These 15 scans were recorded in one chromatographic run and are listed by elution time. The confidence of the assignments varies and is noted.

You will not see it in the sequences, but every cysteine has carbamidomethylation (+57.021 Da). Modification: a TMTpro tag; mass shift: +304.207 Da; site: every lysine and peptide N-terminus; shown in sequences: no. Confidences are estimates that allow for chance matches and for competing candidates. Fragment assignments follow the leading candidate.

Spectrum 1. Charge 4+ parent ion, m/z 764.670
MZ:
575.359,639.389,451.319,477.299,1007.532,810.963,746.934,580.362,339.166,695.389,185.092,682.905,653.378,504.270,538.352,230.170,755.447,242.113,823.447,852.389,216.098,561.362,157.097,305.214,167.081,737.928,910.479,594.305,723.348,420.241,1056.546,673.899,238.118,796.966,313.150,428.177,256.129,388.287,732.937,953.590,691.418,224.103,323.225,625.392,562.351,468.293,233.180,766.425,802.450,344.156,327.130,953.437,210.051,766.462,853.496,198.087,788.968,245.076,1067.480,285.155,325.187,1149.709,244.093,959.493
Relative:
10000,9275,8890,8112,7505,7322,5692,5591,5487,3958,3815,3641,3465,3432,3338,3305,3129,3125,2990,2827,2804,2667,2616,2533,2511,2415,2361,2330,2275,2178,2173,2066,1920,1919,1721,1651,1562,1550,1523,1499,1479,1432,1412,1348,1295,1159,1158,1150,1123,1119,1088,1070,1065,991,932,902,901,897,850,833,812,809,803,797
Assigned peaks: 451.319 (y1 +K), 580.362 (y2 +E), 695.389 (y3 +D), 766.425 (y4 +A), 823.447 (y5 +G), 910.479 (y6 +S), 1007.532 (y7 +P), 504.270 (y7(2+)), 420.241 (b1 +D), 953.590 (b3 +KT), 477.299 (b3(2+)), 1149.709 (b5 +PV), 575.359 (b5(2+)), 639.389 (b6(2+) +Q), 682.905 (b7(2+) +S), 746.934 (b8(2+) +Q), 810.963 (b9(2+) +Q), 562.351 (y2-H2O), 468.293 (b3-H2O(2+)), 673.899 (b7-H2O(2+)), 737.928 (b8-H2O(2+)), 802.450 (b9-NH3(2+)), 157.097 (int. PS-CO), 167.081 (int. PS-H2O), 185.092 (int. PS), 198.087 (int. QS-H2O), 216.098 (int. QS), 224.103 (int. PSG-H2O), 238.118 (int. PSA-H2O), 242.113 (int. PSG), 244.093 (int. GAD), 245.076 (int. DE), 256.129 (int. PSA), 313.150 (int. QPS), 325.187 (int. PVQ), 344.156 (int. QSQ), 428.177 (int. PSGAD), 305.214 (whole tag)
Call: DKTPVQSQQPSATAPSGADEK with an M+1 precursor (high, 99%)
Formula: C112[13C]21H219N29[15N]6O45
Bonds covered: 14 of 20

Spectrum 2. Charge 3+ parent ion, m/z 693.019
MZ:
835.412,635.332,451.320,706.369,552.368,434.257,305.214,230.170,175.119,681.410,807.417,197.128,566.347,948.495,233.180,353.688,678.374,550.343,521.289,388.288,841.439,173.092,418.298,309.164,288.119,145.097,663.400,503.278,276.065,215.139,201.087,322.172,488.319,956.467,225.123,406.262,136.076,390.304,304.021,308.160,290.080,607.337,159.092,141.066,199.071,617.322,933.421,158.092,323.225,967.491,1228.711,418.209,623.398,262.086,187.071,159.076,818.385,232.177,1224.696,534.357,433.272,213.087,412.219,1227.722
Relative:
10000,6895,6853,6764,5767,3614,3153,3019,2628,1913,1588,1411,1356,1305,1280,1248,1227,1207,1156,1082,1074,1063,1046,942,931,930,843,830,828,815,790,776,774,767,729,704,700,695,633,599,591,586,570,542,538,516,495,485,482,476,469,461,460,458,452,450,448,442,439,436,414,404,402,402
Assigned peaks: 451.320 (y1 +K), 552.368 (y2 +T), 681.410 (y3 +E), 841.439 (y4 +C), 956.467 (y5 +D), 434.257 (b1 +E), 521.289 (b2 +S), 635.332 (b3 +N), 706.369 (b4 +A), 835.412 (b5 +E), 948.495 (b6 +L), 534.357 (y2-H2O), 663.400 (y3-H2O), 412.219 (y4-H2O(2+)), 503.278 (b2-H2O), 617.322 (b3-H2O), 818.385 (b5-NH3), 406.262 (a1), 607.337 (a3), 678.374 (a4), 807.417 (a5), 145.097 (int. TA-CO), 159.076 (int. AD-CO), 173.092 (int. TA), 187.071 (int. AD), 197.128 (int. LT-H2O), 201.087 (int. AE), 215.139 (int. LT), 262.086 (int. CE-CO), 276.065 (int. DC), 288.119 (int. TAD), 290.080 (int. CE), 305.214 (whole tag)
Call: ESNAELTADCETK with an M+1 precursor (high, 99%)
Formula: C73[13C]14H144N18[15N]4O33S
Bonds covered: 11 of 12

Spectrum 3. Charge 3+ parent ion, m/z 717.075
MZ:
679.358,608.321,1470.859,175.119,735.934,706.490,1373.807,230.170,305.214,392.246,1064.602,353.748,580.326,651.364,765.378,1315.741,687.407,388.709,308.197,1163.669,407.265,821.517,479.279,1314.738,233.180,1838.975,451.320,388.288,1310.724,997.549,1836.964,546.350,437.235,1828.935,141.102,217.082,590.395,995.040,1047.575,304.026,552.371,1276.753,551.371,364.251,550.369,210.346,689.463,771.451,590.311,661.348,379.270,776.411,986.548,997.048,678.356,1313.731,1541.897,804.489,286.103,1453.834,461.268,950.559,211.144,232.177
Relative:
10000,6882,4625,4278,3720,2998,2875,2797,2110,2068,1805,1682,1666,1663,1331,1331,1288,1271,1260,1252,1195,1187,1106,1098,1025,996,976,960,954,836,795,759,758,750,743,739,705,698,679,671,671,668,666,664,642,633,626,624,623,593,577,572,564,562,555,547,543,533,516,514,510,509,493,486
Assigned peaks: 175.119 (y1 +R), 706.490 (y3 +VK), 353.748 (y3(2+)), 821.517 (y4 +D), 950.559 (y5 +E), 1064.602 (y6 +N), 1163.669 (y7 +V), 1276.753 (y8 +L), 1373.807 (y9 +P), 687.407 (y9(2+)), 1470.859 (y10 +P), 735.934 (y10(2+)), 1541.897 (y11 +A), 771.451 (y11(2+)), 392.246 (b1 +S), 479.279 (b2 +S), 608.321 (b3 +E), 679.358 (b4 +A), 776.411 (b5 +P), 986.548 (b7 +PL), 590.395 (y2-NH3), 689.463 (y3-NH3), 804.489 (y4-NH3), 1047.575 (y6-NH3), 1453.834 (y10-NH3), 461.268 (b2-H2O), 590.311 (b3-H2O), 661.348 (b4-H2O), 364.251 (a1), 580.326 (a3), 651.364 (a4), 211.144 (int. PL), 217.082 (int. SE), 308.197 (int. PPL), 407.265 (int. PPLV), 305.214 (whole tag)
Call: SSEAPPLVNEDVKR (high, 99%)
Formula: C81[13C]14H159N21[15N]4O30
Bonds covered: 12 of 13
Cleavage: one end was not made by the enzyme

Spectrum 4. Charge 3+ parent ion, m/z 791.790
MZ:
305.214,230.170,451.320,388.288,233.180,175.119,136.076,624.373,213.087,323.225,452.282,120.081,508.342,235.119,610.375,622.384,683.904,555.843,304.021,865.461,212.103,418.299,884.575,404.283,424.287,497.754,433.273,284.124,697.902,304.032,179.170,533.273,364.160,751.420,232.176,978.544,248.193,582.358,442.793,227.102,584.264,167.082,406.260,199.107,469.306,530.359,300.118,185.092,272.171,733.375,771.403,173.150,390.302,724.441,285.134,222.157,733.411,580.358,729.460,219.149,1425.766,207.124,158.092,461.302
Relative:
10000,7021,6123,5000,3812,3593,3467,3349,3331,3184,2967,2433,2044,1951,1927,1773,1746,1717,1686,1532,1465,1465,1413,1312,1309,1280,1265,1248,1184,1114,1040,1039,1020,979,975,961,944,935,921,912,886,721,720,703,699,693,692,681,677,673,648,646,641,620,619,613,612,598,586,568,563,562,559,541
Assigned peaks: 451.320 (y1 +K), 508.342 (y2 +G), 622.384 (y3 +N), 751.420 (y4 +E), 865.461 (y5 +N), 978.544 (y6 +L), 452.282 (b1 +F), 884.575 (b2 +K), 442.793 (b2(2+)), 555.843 (b4(2+) +PE), 624.373 (b5(2+) +H), 697.902 (b6(2+) +F), 733.411 (y4-H2O), 424.287 (a1), 364.160 (int. PEH), 120.081 (imm(F)), 305.214 (whole tag)
Call: FKPEHFLNENGK with an M+1 precursor (high, 99%)
Formula: C91[13C]21H173N21[15N]6O28
Bonds covered: 10 of 11

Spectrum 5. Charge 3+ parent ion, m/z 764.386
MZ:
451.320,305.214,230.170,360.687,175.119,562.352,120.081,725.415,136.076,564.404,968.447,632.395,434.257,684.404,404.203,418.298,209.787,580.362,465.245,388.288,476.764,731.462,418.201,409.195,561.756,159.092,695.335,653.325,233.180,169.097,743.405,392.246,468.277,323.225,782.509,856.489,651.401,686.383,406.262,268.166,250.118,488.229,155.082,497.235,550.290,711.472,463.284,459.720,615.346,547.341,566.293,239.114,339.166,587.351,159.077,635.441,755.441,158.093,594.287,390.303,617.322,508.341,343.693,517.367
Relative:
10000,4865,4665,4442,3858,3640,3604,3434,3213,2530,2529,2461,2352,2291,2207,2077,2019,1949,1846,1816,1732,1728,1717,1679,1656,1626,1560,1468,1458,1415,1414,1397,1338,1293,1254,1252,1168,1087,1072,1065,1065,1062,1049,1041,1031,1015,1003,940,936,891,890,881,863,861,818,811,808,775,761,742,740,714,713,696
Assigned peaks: 451.320 (y1 +K), 580.362 (y2 +E), 651.401 (y3 +A), 465.245 (b1 +C), 566.293 (b2 +T), 653.325 (b3 +S), 968.447 (b5 +WE), 562.352 (y2-H2O), 159.092 (imm(W)), 305.214 (whole tag)
Call: CTSWELATEEQAEK with an M+1 precursor (low, 60%); or CTSWELATEEQ[+0.9840]AEK (very low, 20%)
Either deamidation, or the instrument picked a heavier isotope.

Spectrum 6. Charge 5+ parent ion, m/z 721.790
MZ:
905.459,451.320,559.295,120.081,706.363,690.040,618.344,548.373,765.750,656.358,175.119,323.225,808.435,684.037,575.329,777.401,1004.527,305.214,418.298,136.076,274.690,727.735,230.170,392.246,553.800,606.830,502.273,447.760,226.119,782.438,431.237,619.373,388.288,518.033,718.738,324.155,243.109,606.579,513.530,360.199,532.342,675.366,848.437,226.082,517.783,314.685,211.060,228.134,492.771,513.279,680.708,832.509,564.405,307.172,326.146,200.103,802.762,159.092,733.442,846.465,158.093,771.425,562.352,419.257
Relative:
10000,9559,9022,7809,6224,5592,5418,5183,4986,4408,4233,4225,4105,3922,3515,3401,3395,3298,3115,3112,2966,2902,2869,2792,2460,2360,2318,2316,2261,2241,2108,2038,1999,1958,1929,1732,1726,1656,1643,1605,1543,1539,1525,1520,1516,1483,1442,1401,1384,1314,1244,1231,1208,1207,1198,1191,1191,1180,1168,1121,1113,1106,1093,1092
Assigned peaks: 175.119 (y1 +R), 360.199 (y3 +GQ), 431.237 (y4 +A), 502.273 (y5 +A), 559.295 (y6 +G), 706.363 (y7 +F), 777.401 (y8 +A), 848.437 (y9 +A), 905.459 (y10 +G), 1004.527 (y11 +V), 419.257 (b1 +N), 307.172 (b3(2+) +HG), 158.093 (y1-NH3), 200.103 (int. GAA), 228.134 (int. VGA), 120.081 (imm(F)), 305.214 (whole tag)
Call: NHGVVM[+15.9949]PDANKENTLNQLVGAAFGAAGQR with an M+1 precursor (medium, 80%)

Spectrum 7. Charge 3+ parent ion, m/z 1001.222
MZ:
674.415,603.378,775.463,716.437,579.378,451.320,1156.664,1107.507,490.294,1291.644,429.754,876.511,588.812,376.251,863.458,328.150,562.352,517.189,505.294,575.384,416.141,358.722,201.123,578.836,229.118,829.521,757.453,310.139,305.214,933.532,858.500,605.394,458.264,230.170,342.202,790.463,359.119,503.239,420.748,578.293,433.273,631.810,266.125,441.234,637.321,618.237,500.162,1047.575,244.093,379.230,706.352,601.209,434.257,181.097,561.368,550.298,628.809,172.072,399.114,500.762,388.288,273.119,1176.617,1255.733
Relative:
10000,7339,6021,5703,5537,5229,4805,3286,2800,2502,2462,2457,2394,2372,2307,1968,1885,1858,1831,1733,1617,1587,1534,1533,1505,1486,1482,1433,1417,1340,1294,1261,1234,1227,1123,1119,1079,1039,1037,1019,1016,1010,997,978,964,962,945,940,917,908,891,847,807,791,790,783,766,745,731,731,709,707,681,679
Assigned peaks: 451.320 (y1 +K), 579.378 (y2 +Q), 716.437 (y3 +H), 358.722 (y3(2+)), 829.521 (y4 +I), 1156.664 (y7 +PTE), 578.836 (y7(2+)), 1255.733 (y8 +V), 376.251 (b1 +A), 433.273 (b2 +G), 490.294 (b3 +G), 603.378 (b4 +L), 674.415 (b5 +A), 775.463 (b6 +T), 876.511 (b7 +T), 933.532 (b8 +G), 1047.575 (b9 +N), 1176.617 (b10 +E), 1291.644 (b11 +D), 561.368 (y2-H2O), 562.352 (y2-NH3), 757.453 (b6-H2O), 858.500 (b7-H2O), 575.384 (a4), 172.072 (int. GN), 201.123 (int. DI-CO), 229.118 (int. DI), 244.093 (int. NE), 266.125 (int. HQ), 273.119 (int. TGN), 310.139 (int. PTE-H2O), 328.150 (int. PTE), 342.202 (int. DIL), 359.119 (int. NED), 416.141 (int. GNED), 441.234 (int. PTEI), 578.293 (int. PTEIH), 706.352 (int. PTEIHQ), 305.214 (whole tag)
Call: AGGLATTGNEDILDIVPTEIHQK with an M+1 precursor (high, 99%)
Formula: C119[13C]14H220N30[15N]4O43
Bonds covered: 17 of 22

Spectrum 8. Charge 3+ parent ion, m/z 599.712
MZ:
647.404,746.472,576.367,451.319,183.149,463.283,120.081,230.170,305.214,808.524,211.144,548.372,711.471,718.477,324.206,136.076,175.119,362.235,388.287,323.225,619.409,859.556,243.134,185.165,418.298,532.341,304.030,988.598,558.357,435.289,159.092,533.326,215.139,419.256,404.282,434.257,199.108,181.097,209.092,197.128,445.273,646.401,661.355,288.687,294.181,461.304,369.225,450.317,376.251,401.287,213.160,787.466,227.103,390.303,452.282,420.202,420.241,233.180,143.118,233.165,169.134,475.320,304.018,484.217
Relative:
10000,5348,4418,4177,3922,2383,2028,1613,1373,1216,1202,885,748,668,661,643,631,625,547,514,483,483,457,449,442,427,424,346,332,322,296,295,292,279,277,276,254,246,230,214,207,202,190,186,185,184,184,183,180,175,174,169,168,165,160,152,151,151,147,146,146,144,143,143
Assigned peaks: 451.319 (y1 +K), 711.471 (y3 +IF), 808.524 (y4 +P), 362.235 (b1 +G), 463.283 (b2 +T), 576.367 (b3 +I), 647.404 (b4 +A), 746.472 (b5 +V), 859.556 (b6 +I), 988.598 (b7 +E), 445.273 (b2-H2O), 558.357 (b3-H2O), 435.289 (a2), 548.372 (a3), 619.409 (a4), 718.477 (a5), 183.149 (int. PI-CO), 185.165 (int. VI-CO), 197.128 (int. TI-H2O), 199.108 (int. EP-CO), 209.092 (int. EP-H2O), 211.144 (int. PI), 213.160 (int. VI), 215.139 (int. TI), 227.103 (int. EP), 243.134 (int. IE), 120.081 (imm(F)), 305.214 (whole tag)
Call: GTIAVIEPIFK with an M+1 precursor (high, 99%)
Formula: C73[13C]14H144N14[15N]4O21
Bonds covered: 9 of 10

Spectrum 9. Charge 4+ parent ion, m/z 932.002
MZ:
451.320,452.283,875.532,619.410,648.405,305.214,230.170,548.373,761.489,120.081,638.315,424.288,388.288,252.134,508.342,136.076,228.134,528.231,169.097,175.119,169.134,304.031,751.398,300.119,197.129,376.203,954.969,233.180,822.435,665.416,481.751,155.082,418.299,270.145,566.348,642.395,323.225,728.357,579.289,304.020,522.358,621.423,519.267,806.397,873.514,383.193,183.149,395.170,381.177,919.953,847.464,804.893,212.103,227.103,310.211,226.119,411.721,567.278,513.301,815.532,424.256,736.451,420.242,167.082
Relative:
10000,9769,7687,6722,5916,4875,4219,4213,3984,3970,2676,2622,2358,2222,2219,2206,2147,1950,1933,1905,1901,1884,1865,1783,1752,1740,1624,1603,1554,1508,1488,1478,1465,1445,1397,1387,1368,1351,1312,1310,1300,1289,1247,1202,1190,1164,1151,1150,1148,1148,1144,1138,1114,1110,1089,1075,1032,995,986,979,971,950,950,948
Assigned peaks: 451.320 (y1 +K), 566.348 (y2 +D), 665.416 (y3 +V), 642.395 (y6(2+) +KAD), 452.283 (b1 +F), 648.405 (b3 +PV), 761.489 (b4 +L), 875.532 (b5 +N), 424.288 (a1), 252.134 (int. PAT-H2O), 270.145 (int. PAT), 310.211 (int. PVL), 424.256 (int. PVLN), 528.231 (int. PATEE), 120.081 (imm(F)), 305.214 (whole tag)
Call: FPVLNPATEEVICHVEEGDKADVDK with an M+1 precursor (medium, 65%); or FPVINPATEEVICHVEEGDKADVDK with an M+1 precursor (very low, 20%)
I/L variants: identical fragment masses.

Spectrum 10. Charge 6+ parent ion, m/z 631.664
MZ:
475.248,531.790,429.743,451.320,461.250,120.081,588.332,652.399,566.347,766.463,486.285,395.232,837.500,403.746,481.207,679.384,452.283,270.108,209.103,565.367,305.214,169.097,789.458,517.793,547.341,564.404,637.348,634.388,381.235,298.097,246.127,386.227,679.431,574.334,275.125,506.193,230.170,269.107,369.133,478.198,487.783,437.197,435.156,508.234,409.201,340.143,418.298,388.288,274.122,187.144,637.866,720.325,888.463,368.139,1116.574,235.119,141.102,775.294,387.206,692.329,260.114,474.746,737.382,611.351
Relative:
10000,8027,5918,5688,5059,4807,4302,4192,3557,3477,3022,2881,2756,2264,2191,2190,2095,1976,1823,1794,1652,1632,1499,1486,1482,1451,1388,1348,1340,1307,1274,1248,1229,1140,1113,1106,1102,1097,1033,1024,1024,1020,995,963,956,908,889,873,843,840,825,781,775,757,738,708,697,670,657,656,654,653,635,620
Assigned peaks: 451.320 (y1 +K), 566.347 (y2 +D), 679.431 (y3 +L), 766.463 (y4 +S), 837.500 (y5 +A), 487.783 (y6(2+) +H), 637.348 (y9(2+) +PAM), 452.283 (b1 +F), 565.367 (b2 +L), 652.399 (b3 +S), 789.458 (b4 +H), 395.232 (b4(2+)), 475.248 (b5(2+) +C), 531.790 (b6(2+) +L), 588.332 (b7(2+) +L), 637.866 (b8(2+) +V), 634.388 (b3-H2O), 386.227 (b4-H2O(2+)), 679.384 (b9-H2O(2+)), 141.102 (int. PA-CO), 169.097 (int. PA), 209.103 (int. HA), 235.119 (int. HP), 246.127 (int. CL-CO), 269.107 (int. MH), 270.108 (int. PGD), 274.122 (int. CL), 275.125 (int. HH), 298.097 (int. HC), 340.143 (int. AMH), 369.133 (int. ACH), 387.206 (int. CLL), 435.156 (int. CHH), 437.197 (int. PAMH), 506.193 (int. ACHH), 508.234 (int. PAMHA), 120.081 (imm(F)), 305.214 (whole tag)
Call: FLSHCLLVTLACHHPGDFTPAMHASLDK with an M+1 precursor (high, 99%)
Formula: C157[13C]14H265N41[15N]4O45S3
Bonds covered: 15 of 27

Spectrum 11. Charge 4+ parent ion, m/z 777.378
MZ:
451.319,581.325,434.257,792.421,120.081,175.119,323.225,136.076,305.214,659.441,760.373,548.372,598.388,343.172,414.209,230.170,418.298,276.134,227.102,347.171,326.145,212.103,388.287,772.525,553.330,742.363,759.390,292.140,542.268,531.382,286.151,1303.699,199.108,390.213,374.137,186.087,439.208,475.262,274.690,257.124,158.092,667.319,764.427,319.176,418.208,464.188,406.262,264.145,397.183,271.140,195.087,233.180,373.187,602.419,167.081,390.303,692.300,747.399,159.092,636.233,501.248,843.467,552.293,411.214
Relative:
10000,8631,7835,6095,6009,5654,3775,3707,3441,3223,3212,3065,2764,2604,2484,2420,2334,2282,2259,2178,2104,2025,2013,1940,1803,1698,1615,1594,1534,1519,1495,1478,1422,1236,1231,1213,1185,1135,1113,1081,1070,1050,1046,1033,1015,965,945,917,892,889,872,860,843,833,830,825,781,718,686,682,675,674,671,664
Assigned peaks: 451.319 (y1 +K), 598.388 (y2 +F), 434.257 (b1 +E), 581.325 (b2 +F), 792.421 (b4 +PN), 406.262 (a1), 553.330 (a2), 764.427 (a4), 292.140 (int. PGH), 374.137 (int. PEM[+15.9949]), 439.208 (int. PGHF), 552.293 (int. PGHFL), 636.233 (int. PEM[+15.9949]FD), 667.319 (int. PGHFLD), 120.081 (imm(F)), 305.214 (whole tag)
Call: EFPNPEM[+15.9949]FDPGHFLDENGNFK with an M+1 precursor (medium, 75%)

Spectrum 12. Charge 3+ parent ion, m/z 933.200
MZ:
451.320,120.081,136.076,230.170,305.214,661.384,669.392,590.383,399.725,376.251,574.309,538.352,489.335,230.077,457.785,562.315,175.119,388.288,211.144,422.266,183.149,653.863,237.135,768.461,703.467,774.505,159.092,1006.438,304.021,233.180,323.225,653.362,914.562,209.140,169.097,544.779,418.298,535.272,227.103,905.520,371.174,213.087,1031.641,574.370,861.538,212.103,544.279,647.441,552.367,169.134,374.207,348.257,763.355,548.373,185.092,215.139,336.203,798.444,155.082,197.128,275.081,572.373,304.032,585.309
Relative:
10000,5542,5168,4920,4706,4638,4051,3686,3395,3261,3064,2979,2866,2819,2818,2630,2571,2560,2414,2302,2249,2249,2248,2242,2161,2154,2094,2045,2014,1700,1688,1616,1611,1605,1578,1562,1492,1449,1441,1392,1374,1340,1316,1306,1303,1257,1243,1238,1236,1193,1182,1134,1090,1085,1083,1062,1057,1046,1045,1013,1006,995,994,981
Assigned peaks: 451.320 (y1 +K), 538.352 (y2 +S), 669.392 (y3 +M), 768.461 (y4 +V), 905.520 (y5 +H), 376.251 (b1 +A), 489.335 (b2 +I), 590.383 (b3 +T), 703.467 (b4 +I), 774.505 (b5 +A), 861.538 (b6 +S), 1031.641 (b8 +AV), 572.373 (b3-H2O), 914.562 (b7-H2O), 348.257 (a1), 336.203 (int. VHV), 371.174 (int. CPL), 374.207 (int. PLY), 136.076 (imm(Y)), 305.214 (whole tag)
Call: AITIASAVNCPLYIVHVMSK with an M+2 precursor (high, 99%)
Formula: C114[13C]14H213N27[15N]4O33S2
Bonds covered: 12 of 19

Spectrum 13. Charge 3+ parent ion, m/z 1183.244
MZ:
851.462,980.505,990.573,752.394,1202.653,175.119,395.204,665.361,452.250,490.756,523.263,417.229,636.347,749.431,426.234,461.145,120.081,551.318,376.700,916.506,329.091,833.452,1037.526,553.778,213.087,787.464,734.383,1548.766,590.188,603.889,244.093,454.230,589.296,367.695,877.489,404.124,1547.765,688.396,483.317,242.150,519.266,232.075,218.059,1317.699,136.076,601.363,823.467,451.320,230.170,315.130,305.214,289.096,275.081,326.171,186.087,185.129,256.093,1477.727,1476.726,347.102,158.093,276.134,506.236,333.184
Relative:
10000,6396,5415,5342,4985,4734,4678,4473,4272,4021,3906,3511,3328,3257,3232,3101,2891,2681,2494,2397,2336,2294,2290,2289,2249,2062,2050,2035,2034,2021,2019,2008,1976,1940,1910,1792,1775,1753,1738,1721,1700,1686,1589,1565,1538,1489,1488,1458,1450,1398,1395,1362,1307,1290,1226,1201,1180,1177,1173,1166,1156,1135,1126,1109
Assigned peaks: 175.119 (y1 +R), 395.204 (y3 +GY), 523.263 (y4 +Q), 636.347 (y5 +L), 749.431 (y6 +L), 877.489 (y7 +Q), 990.573 (y8 +L), 1202.653 (y10 +PD), 1476.726 (y12 +CN), 1547.765 (y13 +A), 452.250 (b1 +M[+15.9949]), 551.318 (b2 +V), 665.361 (b3 +N), 752.394 (b4 +S), 851.462 (b5 +V), 980.505 (b6 +E), 1037.526 (b7 +G), 158.093 (y1-NH3), 506.236 (y4-NH3), 601.363 (b3-CH4SO), 688.396 (b4-CH4SO), 734.383 (b4-H2O), 787.464 (b5-CH4SO), 833.452 (b5-H2O), 916.506 (b6-CH4SO), 823.467 (a5), 185.129 (int. AL), 186.087 (int. QG), 213.087 (int. PD), 218.059 (int. GC), 232.075 (int. CA), 242.150 (int. LQ), 244.093 (int. AGD), 275.081 (int. CN), 276.134 (int. AGF), 289.096 (int. GCA), 315.130 (int. AGDA), 326.171 (int. PDL), 329.091 (int. EGC-H2O), 347.102 (int. EGC), 404.124 (int. CAGD), 454.230 (int. PDLQ), 120.081 (imm(F)), 136.076 (imm(Y)), 305.214 (whole tag), 1477.727 (y12 iso1), 1548.766 (y13 iso1)
Call: M[+15.9949]VNSVEGCAGDALAGFVACNPDLQLLQGYR with an M+2 precursor (high, 98%)
Formula: C145[13C]7H242N40[15N]2O49S3
Bonds covered: 17 of 29

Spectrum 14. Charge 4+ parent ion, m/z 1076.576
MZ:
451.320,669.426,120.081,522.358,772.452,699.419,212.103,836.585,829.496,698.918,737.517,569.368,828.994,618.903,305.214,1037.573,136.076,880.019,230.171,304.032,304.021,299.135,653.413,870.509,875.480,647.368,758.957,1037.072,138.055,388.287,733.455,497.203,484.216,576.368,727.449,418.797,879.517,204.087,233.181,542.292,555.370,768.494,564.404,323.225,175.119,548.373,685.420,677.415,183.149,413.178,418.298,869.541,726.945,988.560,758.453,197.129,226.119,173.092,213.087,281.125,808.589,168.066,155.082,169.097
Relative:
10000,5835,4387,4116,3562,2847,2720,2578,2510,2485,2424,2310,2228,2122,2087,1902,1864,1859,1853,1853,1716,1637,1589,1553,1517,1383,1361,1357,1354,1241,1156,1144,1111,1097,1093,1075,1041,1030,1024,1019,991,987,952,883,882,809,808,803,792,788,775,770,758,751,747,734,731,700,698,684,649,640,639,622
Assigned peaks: 451.320 (y1 +K), 522.358 (y2 +A), 669.426 (y3 +F), 768.494 (y4 +V), 869.541 (y5 +T), 737.517 (b1 +K), 836.585 (b2 +V), 418.797 (b2(2+)), 569.368 (b5(2+) +PGF), 618.903 (b6(2+) +V), 698.918 (b7(2+) +C), 772.452 (b8(2+) +F), 828.994 (b9(2+) +L), 879.517 (b10(2+) +T), 1037.072 (b13(2+) +AED), 870.509 (b10-H2O(2+)), 808.589 (a2), 155.082 (int. PG), 173.092 (int. TA), 197.129 (int. VP), 212.103 (int. PN), 281.125 (int. PNS-H2O), 299.135 (int. PNS), 413.178 (int. PNSN), 484.216 (int. PNSNA), 120.081 (imm(F)), 305.214 (whole tag), 699.419 (b7(2+) iso1), 829.496 (b9(2+) iso1), 880.019 (b10(2+) iso1), 1037.573 (b13(2+) iso1)
Call: KVPGFVCFLTAEDVPNSNATGLFNDETVFAK with an M+3 precursor (medium, 70%); or KVPGFVCFLTAEDVPNSN[+0.9840]ATGLFNDETVFAK with an M+2 precursor (very low, 5%); or KVPGFVCFLTAEDVPN[+0.9840]SNATGLFNDETVFAK with an M+2 precursor (very low, 5%)
Either deamidation, or the instrument picked a heavier isotope.

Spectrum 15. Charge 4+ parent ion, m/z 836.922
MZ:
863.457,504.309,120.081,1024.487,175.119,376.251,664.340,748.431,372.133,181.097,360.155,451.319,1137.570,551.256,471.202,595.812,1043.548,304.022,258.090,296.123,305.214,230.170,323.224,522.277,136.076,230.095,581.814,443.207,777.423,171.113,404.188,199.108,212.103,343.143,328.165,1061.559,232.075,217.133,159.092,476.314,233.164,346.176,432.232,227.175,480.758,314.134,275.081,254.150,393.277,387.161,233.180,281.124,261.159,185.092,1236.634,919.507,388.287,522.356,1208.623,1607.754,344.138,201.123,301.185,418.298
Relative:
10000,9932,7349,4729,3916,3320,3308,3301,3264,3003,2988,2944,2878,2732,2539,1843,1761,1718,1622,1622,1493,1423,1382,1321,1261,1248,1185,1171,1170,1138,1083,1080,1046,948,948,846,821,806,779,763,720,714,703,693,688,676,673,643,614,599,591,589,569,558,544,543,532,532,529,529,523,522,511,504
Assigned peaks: 175.119 (y1 +R), 404.188 (y3 +ND), 551.256 (y4 +F), 664.340 (y5 +L), 777.423 (y6 +I), 1024.487 (y8 +CS), 1137.570 (y9 +I), 1236.634 (y10 +V), 1607.754 (y13 +PCN), 376.251 (b1 +A), 504.309 (b2 +Q), 748.431 (b4 +PF), 863.457 (b5 +D), 1061.559 (b7 +PT), 1208.623 (b8 +F), 387.161 (y3-NH3), 1043.548 (b7-H2O), 476.314 (a2), 171.113 (int. PT-CO), 181.097 (int. PT-H2O), 199.108 (int. PT), 201.123 (int. SI), 227.175 (int. IL), 230.095 (int. PC-CO), 232.075 (int. AC), 233.164 (int. FI-CO), 258.090 (int. PC), 261.159 (int. FI), 275.081 (int. CN), 296.123 (int. DPT-H2O), 314.134 (int. DPT), 328.165 (int. PTF-H2O), 346.176 (int. PTF), 360.155 (int. PFD), 372.133 (int. PCN), 471.202 (int. PCNV), 120.081 (imm(F)), 305.214 (whole tag)
Call: AQPFDPTFILACAPCNVICSILFNDR with an M+1 precursor (high, 99%)
Formula: C143[13C]7H232N36[15N]2O42S3
Bonds covered: 15 of 25

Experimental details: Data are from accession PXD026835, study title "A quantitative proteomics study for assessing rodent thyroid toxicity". This sample is of Rattus norvegicus origin. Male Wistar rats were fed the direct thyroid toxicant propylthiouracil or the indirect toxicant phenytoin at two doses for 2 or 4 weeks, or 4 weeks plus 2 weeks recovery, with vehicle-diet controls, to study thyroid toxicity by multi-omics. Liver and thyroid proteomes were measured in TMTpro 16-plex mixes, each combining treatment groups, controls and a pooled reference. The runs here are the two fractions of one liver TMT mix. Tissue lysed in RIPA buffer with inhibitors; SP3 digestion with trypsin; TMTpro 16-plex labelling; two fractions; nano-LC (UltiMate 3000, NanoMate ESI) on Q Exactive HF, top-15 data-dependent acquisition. Sample conditions: strain: Wistar (RjHan:WI), male; material: liver; fraction: 2. The peptides come from proteins digested with trypsin. Spectra from Q Exactive HF, fragmentation method HCD.